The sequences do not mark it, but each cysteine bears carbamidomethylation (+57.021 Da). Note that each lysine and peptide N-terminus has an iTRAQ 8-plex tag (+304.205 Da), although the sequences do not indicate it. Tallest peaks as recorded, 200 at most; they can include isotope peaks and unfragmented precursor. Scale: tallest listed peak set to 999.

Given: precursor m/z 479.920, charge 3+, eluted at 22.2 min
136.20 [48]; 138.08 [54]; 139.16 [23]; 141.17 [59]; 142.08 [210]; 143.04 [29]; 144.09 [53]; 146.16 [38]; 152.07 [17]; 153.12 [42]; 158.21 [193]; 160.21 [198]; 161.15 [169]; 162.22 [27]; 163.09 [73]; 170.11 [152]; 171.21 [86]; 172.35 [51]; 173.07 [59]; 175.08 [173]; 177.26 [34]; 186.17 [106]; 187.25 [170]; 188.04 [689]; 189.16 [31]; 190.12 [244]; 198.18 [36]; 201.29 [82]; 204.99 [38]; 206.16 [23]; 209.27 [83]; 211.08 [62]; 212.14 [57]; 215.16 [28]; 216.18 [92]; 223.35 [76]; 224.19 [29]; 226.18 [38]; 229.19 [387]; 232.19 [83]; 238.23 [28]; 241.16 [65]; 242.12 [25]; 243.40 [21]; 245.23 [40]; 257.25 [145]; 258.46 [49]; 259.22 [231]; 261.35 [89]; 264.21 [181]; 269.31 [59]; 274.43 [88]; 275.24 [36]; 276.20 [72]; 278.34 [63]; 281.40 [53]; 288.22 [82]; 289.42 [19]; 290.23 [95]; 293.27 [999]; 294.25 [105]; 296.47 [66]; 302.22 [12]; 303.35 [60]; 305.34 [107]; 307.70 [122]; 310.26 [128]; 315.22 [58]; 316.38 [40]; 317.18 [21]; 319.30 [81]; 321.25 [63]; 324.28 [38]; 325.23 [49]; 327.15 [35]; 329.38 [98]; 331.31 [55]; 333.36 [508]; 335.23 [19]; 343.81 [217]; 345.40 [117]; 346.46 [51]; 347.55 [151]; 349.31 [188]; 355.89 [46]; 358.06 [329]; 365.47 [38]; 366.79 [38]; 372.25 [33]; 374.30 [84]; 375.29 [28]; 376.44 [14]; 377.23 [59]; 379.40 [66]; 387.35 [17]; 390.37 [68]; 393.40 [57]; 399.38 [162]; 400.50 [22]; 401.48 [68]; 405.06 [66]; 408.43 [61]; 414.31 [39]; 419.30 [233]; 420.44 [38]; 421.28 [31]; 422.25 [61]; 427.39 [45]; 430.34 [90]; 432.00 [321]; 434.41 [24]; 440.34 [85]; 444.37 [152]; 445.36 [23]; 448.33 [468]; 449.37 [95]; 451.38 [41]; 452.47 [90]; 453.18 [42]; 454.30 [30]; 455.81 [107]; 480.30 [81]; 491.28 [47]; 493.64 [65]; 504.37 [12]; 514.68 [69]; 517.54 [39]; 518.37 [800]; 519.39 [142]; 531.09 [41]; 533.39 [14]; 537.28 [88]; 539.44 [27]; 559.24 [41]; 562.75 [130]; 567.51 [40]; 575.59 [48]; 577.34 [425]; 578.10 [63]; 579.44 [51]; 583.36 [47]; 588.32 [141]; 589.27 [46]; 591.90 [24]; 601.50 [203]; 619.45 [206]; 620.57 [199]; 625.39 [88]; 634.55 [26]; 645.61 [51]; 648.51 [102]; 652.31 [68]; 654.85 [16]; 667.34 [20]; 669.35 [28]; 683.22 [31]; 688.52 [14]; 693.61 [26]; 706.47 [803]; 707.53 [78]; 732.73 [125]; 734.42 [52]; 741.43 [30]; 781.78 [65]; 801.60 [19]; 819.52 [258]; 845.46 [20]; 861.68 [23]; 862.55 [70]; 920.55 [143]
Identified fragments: 158.21: y1-NH3+; 175.08: y1+; 259.22: y2-NH3+; 276.20: y2+; 333.36: y3+; 419.30: b1+; 420.44: b1+ isotope; 448.33: y4+; 449.37: y4+ isotope; 518.37: b2+; 519.39: b2+ isotope; 577.34: y5+; 619.45: b3+; 706.47: y6+; 707.53: y6+ isotope; 819.52: y7+; 920.55: y8+
What it could be:
1. NVTLEEDGTR (almost certain, 99%)
Mods: only the fixed ones
Chemical formula: C52[13C]7H100N17[15N]O23
Theoretical neutral mass: 1436.7414 Da
Explained intensity: 28%
Backbone bonds with an ion: 9 of 9
Protein match: Neuralized-like protein 4 (Neurl4, D4A198)
Residues: 925-934

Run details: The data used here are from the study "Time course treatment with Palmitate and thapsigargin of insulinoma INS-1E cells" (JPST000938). Source species: Rattus rattus. Experimental condition: material: INS-1E insulinoma cells; strain: INS-1E. Enzymatic digestion was performed using trypsin. Acquired on LTQ Orbitrap Velos with CID. Fragment m/z values are accurate only to about 0.5.